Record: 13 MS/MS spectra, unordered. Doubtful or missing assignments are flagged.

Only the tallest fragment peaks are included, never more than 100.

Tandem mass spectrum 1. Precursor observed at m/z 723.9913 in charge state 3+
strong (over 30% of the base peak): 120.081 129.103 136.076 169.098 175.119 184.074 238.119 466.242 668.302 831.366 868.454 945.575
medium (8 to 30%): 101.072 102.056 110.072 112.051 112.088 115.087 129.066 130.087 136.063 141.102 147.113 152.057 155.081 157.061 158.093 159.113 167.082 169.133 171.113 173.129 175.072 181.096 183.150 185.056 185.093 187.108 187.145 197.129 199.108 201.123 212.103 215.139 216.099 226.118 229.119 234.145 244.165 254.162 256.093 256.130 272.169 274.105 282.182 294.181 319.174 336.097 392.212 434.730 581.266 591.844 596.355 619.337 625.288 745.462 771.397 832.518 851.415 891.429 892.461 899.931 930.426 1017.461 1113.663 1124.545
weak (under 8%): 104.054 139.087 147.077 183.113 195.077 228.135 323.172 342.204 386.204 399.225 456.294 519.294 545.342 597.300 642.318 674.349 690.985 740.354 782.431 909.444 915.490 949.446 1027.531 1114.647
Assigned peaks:
* 136.08 = Y immonium
* 120.08 = F immonium
* 466.24 = y4
* 175.12 = y1
* 831.37 = y7
* 668.30 = y6
* 899.93 = y16-H3PO4^2+
* 256.13 = b3-H2O
* 175.07 = b2
* 892.46 = b9-H3PO4
* 581.27 = y5
* 930.43 = y8
* 1017.46 = y9
* 158.09 = y1-NH3
* 101.07 = Q immonium
* 112.09 = R-NH3 immonium
* 157.06 = b2-H2O
* 319.17 = y3
* 851.42 = y15-H3PO4^2+
* 147.08 = a2
* 949.45 = b18-H3PO4^2+
Best match: SSVPRPQS(ph)AYSVYSDFGSR
Reliability: fairly confident
Calculated mass: 2168.9528 Da
Intensity explained: 34%
Order not shown by the fragments: V3-Y10, G17-S18

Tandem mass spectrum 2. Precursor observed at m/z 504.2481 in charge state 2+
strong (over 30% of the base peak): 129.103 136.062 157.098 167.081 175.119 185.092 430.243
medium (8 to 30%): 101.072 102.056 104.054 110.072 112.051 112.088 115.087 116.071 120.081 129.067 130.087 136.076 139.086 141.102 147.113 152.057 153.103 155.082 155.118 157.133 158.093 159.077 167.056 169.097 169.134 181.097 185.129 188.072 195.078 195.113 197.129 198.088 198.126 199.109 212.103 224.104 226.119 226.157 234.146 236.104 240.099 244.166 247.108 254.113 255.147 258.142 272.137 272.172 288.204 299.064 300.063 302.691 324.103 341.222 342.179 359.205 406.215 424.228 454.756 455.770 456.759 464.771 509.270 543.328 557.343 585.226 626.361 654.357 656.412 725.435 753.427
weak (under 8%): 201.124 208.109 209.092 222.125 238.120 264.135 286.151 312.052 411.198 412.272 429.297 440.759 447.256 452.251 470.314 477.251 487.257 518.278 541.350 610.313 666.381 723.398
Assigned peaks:
* 175.12 = y1
* 167.08 = b2-H2O
* 157.10 = a2
* 185.09 = b2
* 430.24 = y4
* 112.09 = R-NH3 immonium
* 254.11 = b3-H3PO4
* 543.33 = y5
* 158.09 = y1-NH3
* 359.21 = y3
* 342.18 = y3-NH3
* 725.44 = y7-H3PO4
* 656.41 = y6
Best match: SPS(ph)LIAPSR
Reliability: fairly confident
Calculated mass: 1006.4849 Da
Intensity explained: 26%
Order not shown by the fragments: S1-P2, P7-S8

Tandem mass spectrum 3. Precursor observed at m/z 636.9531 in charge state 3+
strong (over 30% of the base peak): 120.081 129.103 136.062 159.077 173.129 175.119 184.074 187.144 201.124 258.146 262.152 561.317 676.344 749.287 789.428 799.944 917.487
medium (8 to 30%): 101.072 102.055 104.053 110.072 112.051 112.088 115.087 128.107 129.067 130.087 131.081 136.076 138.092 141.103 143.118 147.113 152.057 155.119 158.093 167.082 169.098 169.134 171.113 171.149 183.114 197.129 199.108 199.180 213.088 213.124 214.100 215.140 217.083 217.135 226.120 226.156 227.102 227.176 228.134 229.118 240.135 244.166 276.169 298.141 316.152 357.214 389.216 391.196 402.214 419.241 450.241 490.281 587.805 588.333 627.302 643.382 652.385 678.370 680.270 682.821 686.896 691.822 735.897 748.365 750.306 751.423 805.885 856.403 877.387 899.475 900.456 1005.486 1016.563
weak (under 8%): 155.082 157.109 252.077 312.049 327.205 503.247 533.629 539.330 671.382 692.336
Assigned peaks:
* 120.08 = F immonium
* 201.12 = b2
* 175.12 = y1
* 173.13 = a2
* 262.15 = y2
* 749.29 = y6-H3PO4
* 102.06 = E immonium
* 877.39 = y7-H3PO4
* 183.11 = b2-H2O
* 298.14 = b3-H2O
* 627.30 = y10-H3PO4^2+
* 112.09 = R-NH3 immonium
* 856.40 = y14-H3PO4^2+
* 158.09 = y1-NH3
* 680.27 = y5
* 691.82 = y11-H3PO4^2+
* 316.15 = b3
* 1005.49 = y8-H3PO4
* 805.89 = y13-H3PO4^2+
* 748.37 = y12-H3PO4^2+
* 391.20 = y3
* 157.11 = y1-H2O
* 503.25 = y8-H3PO4^2+
Best match: VTDIETFKKS(ph)C(cam)EESR
Reliability: confident
Calculated mass: 1907.8336 Da
Intensity explained: 25%
Order not shown by the fragments: V1-T2, I4-S10, C11-E12

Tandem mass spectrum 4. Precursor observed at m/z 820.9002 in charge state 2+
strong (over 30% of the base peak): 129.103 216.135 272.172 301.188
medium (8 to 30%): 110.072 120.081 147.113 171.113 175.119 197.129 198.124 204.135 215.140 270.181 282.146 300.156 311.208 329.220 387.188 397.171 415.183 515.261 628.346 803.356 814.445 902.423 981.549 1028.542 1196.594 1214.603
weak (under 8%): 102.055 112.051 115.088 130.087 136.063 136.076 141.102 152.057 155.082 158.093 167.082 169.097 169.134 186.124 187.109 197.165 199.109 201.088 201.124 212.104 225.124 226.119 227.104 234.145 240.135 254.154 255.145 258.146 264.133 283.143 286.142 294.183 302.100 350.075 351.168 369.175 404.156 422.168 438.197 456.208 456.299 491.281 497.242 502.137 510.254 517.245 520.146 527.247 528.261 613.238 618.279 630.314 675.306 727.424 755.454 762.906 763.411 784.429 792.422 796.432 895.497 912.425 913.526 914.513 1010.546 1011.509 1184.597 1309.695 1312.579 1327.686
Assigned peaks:
* 272.17 = y2
* 216.14 = b2
* 329.22 = b3
* 175.12 = y1
* 300.16 = internal IGE
* 311.21 = b3-H2O
* 1214.60 = y12-H3PO4
* 814.45 = y8-H3PO4
* 282.15 = internal IGE-H2O
* 198.12 = b2-H2O
* 515.26 = y5-H3PO4
* 415.18 = internal IGED
* 628.35 = y6-H3PO4
* 1327.69 = y13-H3PO4
* 199.11 = b2-NH3
* 913.53 = y9-H3PO4
* 255.15 = y2-NH3
* 912.43 = y8
* 630.31 = b6
* 102.06 = E immonium
* 727.42 = y7-H3PO4
* 1010.55 = b10-H2O
* 497.24 = y9-H2O^2+
* 613.24 = y5
* 1312.58 = y12
* 158.09 = y1-NH3
* 302.10 = internal GED
Best match: SKIGEDVSVISSS(ph)PR
Reliability: fairly confident
Alternative assignments: SKIGEDVSVIS(ph)SSPR, doubtful
These differ only in where the modification sits.
Calculated mass: 1639.7818 Da
Intensity explained: 38%
Order not shown by the fragments: S1-K2, G4-D6, S8-I10, S11-S13

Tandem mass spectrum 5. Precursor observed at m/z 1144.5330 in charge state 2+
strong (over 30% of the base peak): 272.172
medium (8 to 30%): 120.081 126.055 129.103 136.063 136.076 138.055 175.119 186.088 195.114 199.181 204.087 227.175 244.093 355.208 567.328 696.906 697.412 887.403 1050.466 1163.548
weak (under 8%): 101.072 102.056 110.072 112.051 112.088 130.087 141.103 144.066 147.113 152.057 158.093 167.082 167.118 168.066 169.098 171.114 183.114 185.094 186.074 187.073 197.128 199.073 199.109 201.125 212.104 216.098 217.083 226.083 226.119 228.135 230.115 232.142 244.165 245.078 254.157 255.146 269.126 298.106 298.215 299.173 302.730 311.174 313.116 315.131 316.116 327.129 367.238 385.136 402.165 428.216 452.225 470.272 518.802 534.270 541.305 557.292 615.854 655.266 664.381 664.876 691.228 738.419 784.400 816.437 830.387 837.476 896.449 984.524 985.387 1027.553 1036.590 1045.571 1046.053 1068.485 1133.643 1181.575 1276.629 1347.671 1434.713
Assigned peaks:
* 272.17 = y2
* 175.12 = y1
* 887.40 = y9-H3PO4
* 1050.47 = y10-H3PO4
* 136.08 = Y immonium
* 1163.55 = y11-H3PO4
* 199.18 = a2
* 227.18 = b2
* 355.21 = y3-H3PO4
* 1276.63 = y12-H3PO4
* 315.13 = internal ANE
* 557.29 = y5-H3PO4
* 158.09 = y1-NH3
* 985.39 = y9
* 541.31 = b5
* 101.07 = Q immonium
* 830.39 = y8-H3PO4
* 1434.71 = y14-H3PO4
* 298.22 = b3
* 255.15 = y2-NH3
* 299.17 = internal LAN
* 1027.55 = b10
* 1347.67 = y13-H3PO4
* 428.22 = internal LANE
* 102.06 = E immonium
* 655.27 = y5
* 112.09 = R-NH3 immonium
* 402.17 = internal ANES
* 896.45 = b9-H2O
Best match: ILANESQSALLYGGSEAMT(ph)PR
Reliability: confident
Calculated mass: 2287.0556 Da
Intensity explained: 43%
Order not shown by the fragments: N4-E5, S6-L10, L11-Y12, G13-E16, A17-T19

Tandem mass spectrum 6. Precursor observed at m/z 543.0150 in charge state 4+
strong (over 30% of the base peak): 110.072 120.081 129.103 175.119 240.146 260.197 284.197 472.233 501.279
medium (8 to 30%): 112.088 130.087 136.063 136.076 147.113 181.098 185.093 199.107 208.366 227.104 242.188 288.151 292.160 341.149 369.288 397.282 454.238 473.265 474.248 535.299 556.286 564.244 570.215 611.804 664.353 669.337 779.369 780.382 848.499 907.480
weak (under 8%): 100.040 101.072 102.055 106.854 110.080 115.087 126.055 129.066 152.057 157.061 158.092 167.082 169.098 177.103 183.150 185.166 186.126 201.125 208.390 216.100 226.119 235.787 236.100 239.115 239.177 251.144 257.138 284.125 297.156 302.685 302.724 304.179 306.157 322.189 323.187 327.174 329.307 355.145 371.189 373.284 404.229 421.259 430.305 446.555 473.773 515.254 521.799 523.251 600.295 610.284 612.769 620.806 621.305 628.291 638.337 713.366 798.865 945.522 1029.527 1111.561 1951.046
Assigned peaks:
* 110.07 = H immonium
* 175.12 = y1
* 501.28 = y5
* 120.08 = F immonium
* 473.27 = y9^2+
* 564.24 = b9^2+
* 112.09 = R-NH3 immonium
* 474.25 = b4-H3PO4
* 515.25 = b9-H3PO4^2+
* 355.15 = b5^2+
* 521.80 = y10^2+
* 945.52 = y9
* 158.09 = y1-NH3
* 251.14 = y5^2+
* 612.77 = b10^2+
* 621.31 = y6-NH3
* 306.16 = b5-H3PO4^2+
* 327.17 = b3-H3PO4
* 404.23 = y4
* 638.34 = y6
Best match: S(ph)RTFHVGFDPPPLHPSAAR
Reliability: fairly confident
Calculated mass: 2168.0317 Da
Intensity explained: 26%
Order not shown by the fragments: S1-H5, V6-D9, P11-L13, S16-A18

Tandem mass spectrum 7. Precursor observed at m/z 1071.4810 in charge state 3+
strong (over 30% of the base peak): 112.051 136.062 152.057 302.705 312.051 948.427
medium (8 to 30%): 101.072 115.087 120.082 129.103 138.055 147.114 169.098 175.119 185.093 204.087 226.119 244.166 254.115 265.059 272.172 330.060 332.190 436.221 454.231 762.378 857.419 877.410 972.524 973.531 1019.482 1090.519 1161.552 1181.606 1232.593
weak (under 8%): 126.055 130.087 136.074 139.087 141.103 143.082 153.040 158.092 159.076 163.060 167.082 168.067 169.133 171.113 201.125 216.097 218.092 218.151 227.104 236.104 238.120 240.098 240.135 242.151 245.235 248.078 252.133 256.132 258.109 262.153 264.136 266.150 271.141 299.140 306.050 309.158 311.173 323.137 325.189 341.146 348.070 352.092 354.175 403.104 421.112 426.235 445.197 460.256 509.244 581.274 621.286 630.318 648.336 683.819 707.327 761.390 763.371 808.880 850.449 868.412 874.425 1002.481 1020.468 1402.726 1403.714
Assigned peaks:
* 948.43 = y9
* 129.10 = y1-H2O
* 1161.55 = y12
* 1019.48 = y10
* 857.42 = y18-NH3^2+
* 762.38 = y7
* 1232.59 = y13
* 454.23 = b5-H3PO4
* 1090.52 = y11
* 877.41 = y8
* 147.11 = y1
* 101.07 = Q immonium
* 254.12 = b3-H3PO4
* 265.06 = b2
* 332.19 = y3
* 201.13 = y2-NH3
* 271.14 = internal QAA
* 167.08 = b2-H3PO4
* 218.15 = y2
* 242.15 = internal AAV
* 421.11 = b4-H2O
* 341.15 = b4-H3PO4
* 648.34 = y6
* 258.11 = internal AAD
* 460.26 = y4
* 130.09 = y1-NH3
* 581.27 = y12^2+
* 630.32 = y6-H2O
* 352.09 = b3
Best match: S(ph)PSSITTNDQDQKEQAAVAAAAADNSTQNAK
Reliability: leaning
Alternative assignments: SPS(ph)SITTNDQDQKEQAAVAAAAADNSTQNAK, doubtful; SPSS(ph)ITTNDQDQKEQAAVAAAAADNSTQNAK, doubtful
These differ only in where the modification sits.

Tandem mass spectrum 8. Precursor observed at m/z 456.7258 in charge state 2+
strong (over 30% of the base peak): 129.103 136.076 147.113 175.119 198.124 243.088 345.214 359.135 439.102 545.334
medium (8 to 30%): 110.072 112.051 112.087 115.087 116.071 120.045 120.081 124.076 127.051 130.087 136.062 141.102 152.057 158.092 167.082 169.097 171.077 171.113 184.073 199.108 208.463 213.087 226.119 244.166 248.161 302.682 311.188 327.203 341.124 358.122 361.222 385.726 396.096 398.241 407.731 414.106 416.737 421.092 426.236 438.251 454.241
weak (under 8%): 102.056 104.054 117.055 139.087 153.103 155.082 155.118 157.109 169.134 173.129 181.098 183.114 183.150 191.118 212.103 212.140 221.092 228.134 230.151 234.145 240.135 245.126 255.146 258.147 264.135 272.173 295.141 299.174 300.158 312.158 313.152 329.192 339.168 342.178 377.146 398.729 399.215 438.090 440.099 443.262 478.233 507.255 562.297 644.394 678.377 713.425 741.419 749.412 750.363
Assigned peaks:
* 345.21 = y3
* 129.10 = y1-H2O
* 147.11 = y1
* 545.33 = y5
* 130.09 = y1-NH3
* 248.16 = y2
* 171.08 = b2-H3PO4
* 327.20 = y3-H2O
* 230.15 = y2-H2O
* 713.43 = y7-H3PO4
* 644.39 = y6
Best match: TS(ph)VSLPTK
Reliability: leaning
Alternative assignments: T(ph)SVSLPTK, doubtful
These differ only in where the modification sits.

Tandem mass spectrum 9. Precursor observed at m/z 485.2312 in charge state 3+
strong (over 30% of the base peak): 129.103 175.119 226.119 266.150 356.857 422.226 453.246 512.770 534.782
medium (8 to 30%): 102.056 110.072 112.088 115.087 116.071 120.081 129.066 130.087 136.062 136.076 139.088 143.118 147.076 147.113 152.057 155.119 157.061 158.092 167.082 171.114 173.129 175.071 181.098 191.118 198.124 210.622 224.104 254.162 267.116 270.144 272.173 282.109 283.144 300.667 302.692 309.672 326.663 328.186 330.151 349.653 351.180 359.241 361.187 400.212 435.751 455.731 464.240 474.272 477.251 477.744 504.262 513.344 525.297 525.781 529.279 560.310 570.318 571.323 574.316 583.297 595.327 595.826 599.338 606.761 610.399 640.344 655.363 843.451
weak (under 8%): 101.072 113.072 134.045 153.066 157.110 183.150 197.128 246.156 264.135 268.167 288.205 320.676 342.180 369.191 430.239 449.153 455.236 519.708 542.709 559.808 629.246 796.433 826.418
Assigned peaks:
* 175.12 = y1
* 351.18 = b7^2+
* 112.09 = R-NH3 immonium
* 158.09 = y1-NH3
* 655.36 = y6-H3PO4
* 328.19 = y6-H3PO4^2+
* 361.19 = y3
* 181.10 = y3^2+
* 342.18 = b7-H2O^2+
* 157.11 = y1-H2O
* 246.16 = y2
Best match: RTSVDAAPS(ph)KDAR
Reliability: leaning

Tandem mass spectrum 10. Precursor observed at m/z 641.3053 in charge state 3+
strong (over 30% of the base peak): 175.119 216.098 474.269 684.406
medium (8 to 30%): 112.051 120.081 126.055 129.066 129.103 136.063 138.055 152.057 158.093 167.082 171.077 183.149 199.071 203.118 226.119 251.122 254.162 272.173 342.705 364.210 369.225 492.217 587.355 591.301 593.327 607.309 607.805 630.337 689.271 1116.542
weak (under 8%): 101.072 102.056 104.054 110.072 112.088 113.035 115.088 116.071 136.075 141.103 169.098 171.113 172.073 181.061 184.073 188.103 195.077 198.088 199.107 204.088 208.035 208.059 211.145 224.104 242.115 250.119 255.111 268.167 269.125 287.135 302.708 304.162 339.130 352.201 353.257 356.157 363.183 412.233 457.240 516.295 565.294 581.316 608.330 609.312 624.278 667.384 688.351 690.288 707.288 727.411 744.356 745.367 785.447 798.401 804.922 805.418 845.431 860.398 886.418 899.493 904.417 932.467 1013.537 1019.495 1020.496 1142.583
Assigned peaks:
* 684.41 = y6
* 175.12 = y1
* 216.10 = b2
* 474.27 = y4
* 587.36 = y5
* 342.71 = y6^2+
* 158.09 = y1-NH3
* 199.07 = b2-NH3
* 287.14 = b3
* 269.13 = b3-H2O
* 356.16 = b4-H3PO4
* 304.16 = y2
* 785.45 = y7
* 1142.58 = y10
* 667.38 = y6-NH3
* 268.17 = internal PLG
* 188.10 = a2
* 198.09 = b2-H2O
* 899.49 = y8
* 457.24 = y4-NH3
* 805.42 = y15-H3PO4^2+ isotope
* 1013.54 = y9
* 112.09 = R-NH3 immonium
* 804.92 = y15-H3PO4^2+
* 102.06 = E immonium
Best match: TNAS(ph)PTKENNTPLGIER
Reliability: fairly confident
Alternative assignments: TNASPT(ph)KENNTPLGIER, doubtful
These differ only in where the modification sits.
Calculated mass: 1920.8942 Da
Intensity explained: 37%
Order not shown by the fragments: T1-N2, S4-K7, G14-I15

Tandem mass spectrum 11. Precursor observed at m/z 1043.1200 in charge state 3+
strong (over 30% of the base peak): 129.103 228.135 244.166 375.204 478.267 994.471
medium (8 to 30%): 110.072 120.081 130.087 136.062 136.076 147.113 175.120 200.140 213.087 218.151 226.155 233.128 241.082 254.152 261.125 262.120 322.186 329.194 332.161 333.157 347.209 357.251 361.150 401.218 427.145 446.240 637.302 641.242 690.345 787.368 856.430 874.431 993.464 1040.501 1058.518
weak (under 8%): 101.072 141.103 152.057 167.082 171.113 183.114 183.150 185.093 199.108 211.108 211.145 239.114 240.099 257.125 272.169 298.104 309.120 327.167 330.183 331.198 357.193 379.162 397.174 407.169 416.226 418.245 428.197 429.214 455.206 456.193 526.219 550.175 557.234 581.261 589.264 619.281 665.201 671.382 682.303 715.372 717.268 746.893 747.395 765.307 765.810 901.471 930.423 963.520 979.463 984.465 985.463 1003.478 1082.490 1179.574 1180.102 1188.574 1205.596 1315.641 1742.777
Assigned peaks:
* 129.10 = y1-H2O
* 228.14 = b2
* 478.27 = y4
* 375.20 = b3
* 147.11 = y1
* 120.08 = F immonium
* 200.14 = a2
* 218.15 = y2
* 333.16 = internal NFA
* 332.16 = internal FPS
* 446.24 = b4
* 136.08 = Y immonium
* 130.09 = y1-NH3
* 690.35 = y6
* 110.07 = H immonium
* 1040.50 = y10-H2O
* 1058.52 = y10
* 874.43 = y8
* 856.43 = y8-H2O
* 347.21 = a3
* 418.25 = a4
* 211.11 = b2-NH3
* 429.21 = b4-NH3
* 357.19 = b3-H2O
* 407.17 = internal PGHD
* 671.38 = b6
* 1205.60 = y11
* 1315.64 = y13-H2O
* 397.17 = internal PSPD
* 581.26 = internal PSPSPD
Best match: INFAKPPS(ph)ASNT(ph)PGHDGAFPSPSPDPYAK
Reliability: tentative
Alternative assignments: INFAKPPSAS(ph)NT(ph)PGHDGAFPSPSPDPYAK, doubtful; INFAKPPS(ph)AS(ph)NTPGHDGAFPSPSPDPYAK, doubtful
These differ only in where the modification sits.

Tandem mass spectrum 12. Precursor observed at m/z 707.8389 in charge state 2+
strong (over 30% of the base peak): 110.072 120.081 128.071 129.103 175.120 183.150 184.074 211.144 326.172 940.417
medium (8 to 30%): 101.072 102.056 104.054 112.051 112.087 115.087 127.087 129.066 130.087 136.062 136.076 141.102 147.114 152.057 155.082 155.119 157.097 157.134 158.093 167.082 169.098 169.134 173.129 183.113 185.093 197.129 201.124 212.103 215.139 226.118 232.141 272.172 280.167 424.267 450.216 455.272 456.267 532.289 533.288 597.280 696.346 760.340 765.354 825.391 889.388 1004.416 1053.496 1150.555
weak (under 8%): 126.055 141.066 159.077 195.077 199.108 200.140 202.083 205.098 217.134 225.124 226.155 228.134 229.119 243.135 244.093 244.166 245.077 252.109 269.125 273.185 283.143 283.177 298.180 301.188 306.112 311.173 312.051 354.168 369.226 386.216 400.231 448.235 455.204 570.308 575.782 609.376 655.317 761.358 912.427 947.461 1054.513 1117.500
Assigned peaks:
* 120.08 = F immonium
* 940.42 = y8-CH4SO
* 175.12 = y1
* 326.17 = internal PLD
* 136.08 = Y immonium
* 533.29 = y5-CH4SO
* 825.39 = y7-CH4SO
* 1004.42 = y8
* 696.35 = y6-CH4SO
* 597.28 = y5
* 173.13 = a2
* 1053.50 = y9-CH4SO
* 102.06 = E immonium
* 201.12 = b2
* 760.34 = y6
* 232.14 = y2
* 889.39 = y7
* 280.17 = b3-H2O
* 158.09 = y1-NH3
* 450.22 = y4
* 183.11 = b2-H2O
* 104.05 = M immonium
* 1150.56 = y10-CH4SO
* 112.09 = R-NH3 immonium
* 386.22 = y4-CH4SO
* 1117.50 = y9
* 298.18 = b3
* 655.32 = b6
* 947.46 = b8-H2O
Best match: LSPLDEYFAM(ox)GR
Reliability: confident
Calculated mass: 1413.6599 Da
Intensity explained: 37%
Order not shown by the fragments: L1-S2, A9-M10

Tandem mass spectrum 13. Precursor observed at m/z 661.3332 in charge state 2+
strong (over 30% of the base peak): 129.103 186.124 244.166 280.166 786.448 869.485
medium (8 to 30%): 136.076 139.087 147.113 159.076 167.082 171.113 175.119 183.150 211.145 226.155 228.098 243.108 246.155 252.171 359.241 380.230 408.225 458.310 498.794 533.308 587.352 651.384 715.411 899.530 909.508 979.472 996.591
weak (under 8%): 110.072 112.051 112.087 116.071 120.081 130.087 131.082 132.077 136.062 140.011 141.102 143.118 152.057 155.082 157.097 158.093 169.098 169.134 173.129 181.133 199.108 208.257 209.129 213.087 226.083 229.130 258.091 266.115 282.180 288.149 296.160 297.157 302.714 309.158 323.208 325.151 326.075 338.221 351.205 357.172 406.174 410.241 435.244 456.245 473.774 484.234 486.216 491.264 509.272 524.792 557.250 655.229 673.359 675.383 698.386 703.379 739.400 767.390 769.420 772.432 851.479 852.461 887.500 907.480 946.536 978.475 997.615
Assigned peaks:
* 786.45 = y7
* 715.41 = y6
* 175.12 = y1
* 587.35 = y5
* 899.53 = y8
* 996.59 = y9
* 533.31 = y10-H3PO4^2+
* 458.31 = y4
* 228.10 = b3-H3PO4
* 159.08 = b2
* 246.16 = y2
* 359.24 = y3
* 498.79 = y9^2+
* 131.08 = a2
* 698.39 = y6-NH3
* 158.09 = y1-NH3
* 325.15 = b4-H3PO4
* 509.27 = b6-H3PO4
* 112.09 = R-NH3 immonium
* 326.08 = b3
* 410.24 = internal PLAQ
* 282.18 = internal PLA
* 769.42 = y7-NH3
* 229.13 = y2-NH3
Best match: SAS(ph)PLAQEVLAR
Reliability: fairly confident
Calculated mass: 1320.6439 Da
Intensity explained: 28%
Order not shown by the fragments: S1-A2

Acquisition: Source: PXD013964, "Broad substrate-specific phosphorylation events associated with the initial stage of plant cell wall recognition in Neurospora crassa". The sample was obtained from Neurospora crassa. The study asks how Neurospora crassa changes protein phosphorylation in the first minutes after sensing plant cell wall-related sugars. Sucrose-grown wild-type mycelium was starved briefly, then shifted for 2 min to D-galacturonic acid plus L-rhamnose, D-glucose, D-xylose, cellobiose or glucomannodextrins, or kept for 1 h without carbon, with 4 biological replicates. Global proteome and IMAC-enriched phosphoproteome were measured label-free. The protein sample was treated with trypsin for digestion. The spectra were recorded on Q Exactive.